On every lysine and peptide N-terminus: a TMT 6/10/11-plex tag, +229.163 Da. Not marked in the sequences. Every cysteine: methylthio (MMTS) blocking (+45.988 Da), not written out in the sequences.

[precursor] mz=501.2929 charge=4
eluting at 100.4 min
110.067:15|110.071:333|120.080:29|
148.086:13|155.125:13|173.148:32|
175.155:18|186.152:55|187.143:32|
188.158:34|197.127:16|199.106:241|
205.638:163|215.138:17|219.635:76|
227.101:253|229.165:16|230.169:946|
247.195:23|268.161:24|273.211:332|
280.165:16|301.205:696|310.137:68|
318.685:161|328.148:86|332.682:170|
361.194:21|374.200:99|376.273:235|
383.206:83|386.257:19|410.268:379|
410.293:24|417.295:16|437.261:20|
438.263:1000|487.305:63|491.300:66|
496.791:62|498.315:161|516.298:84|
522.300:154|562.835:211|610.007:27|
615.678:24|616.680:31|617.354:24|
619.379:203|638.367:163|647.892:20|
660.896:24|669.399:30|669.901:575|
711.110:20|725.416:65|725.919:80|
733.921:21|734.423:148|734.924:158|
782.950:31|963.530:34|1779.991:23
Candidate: AHPETLEKFDK - confident
Modifications: only the fixed ones | Calculated mass: 2001.1504 Da | Source protein: Myoglobin (Mb, Q9QZ76) | Protein's organism: Rattus norvegicus | Neutral mass: 2001.142 Da | Order not fixed by the main ion series: none
What each peak is: 110.071 [immonium H], 120.080 [immonium F], 187.143 [int TL-CO], 197.127 [int TL-H2O], 199.106 [int PE-CO], 215.138 [int TL], 219.635 [b2++], 227.101 [int PE], 230.169 [tag ion], 268.161 [b3++], 273.211 [a1+], 301.205 [b1+], 310.137 [int PET-H2O], 328.148 [int PET], 332.682 [b4++], 374.200 [b5-H2O++], 376.273 [y1+], 383.206 [b5++], 410.268 [a2+], 438.263 [b2+], 487.305 [int EK], 491.300 [y2+], 496.791 [prec-H2O++++], 498.315 [y4++], 522.300 [y9+++], 562.835 [y5++], 619.379 [y6++], 638.367 [y3+], 660.896 [y7-H2O++], 669.901 [y7++], 725.416 [y8-H2O++], 725.919 [y8-H2O++ iso1], 734.423 [y8++], 734.924 [y8++ iso1], 782.950 [y9++]

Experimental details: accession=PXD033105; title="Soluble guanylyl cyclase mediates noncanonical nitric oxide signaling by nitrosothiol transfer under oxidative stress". Species in the dataset: Mus musculus and Rattus norvegicus. Proteins were proteolysed with trypsin. For these measurements the instrument was Q Exactive HF.